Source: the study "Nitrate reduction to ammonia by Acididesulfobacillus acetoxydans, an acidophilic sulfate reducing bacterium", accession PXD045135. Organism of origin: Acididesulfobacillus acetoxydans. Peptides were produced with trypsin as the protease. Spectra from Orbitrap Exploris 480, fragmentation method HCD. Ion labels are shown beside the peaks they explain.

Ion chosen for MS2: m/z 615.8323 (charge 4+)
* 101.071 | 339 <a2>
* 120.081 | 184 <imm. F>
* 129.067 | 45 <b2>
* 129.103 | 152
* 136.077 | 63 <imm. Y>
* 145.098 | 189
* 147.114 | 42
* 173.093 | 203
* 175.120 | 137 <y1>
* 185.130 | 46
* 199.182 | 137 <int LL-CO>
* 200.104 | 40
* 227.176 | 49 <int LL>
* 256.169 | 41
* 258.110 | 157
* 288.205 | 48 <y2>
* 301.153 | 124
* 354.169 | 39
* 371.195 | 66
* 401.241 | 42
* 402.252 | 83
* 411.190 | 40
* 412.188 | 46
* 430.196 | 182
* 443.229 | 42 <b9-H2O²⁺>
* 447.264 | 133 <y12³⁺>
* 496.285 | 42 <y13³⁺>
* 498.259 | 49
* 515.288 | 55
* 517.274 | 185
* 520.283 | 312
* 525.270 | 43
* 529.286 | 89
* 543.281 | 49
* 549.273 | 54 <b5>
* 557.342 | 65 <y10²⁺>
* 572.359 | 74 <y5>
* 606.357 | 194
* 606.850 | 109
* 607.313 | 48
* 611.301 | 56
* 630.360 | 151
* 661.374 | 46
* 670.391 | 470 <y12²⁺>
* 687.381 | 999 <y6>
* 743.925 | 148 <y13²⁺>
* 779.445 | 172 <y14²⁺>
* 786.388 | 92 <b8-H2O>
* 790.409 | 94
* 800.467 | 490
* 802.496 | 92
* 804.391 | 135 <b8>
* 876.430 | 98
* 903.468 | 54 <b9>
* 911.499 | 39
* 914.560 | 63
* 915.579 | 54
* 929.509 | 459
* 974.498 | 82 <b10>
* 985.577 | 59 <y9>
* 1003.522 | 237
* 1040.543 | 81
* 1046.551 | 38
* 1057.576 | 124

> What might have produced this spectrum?
GAYKEPASVAFPEKAKVDGNLLR
Posterior probability: 0.90
Other contenders: -
Likely also present: TAQELGLDNIR (2+), giving b2 173.093, b3 301.153, b4 430.196, y4 517.274, b5 543.281, y5 630.360, y7 800.467, y8 929.509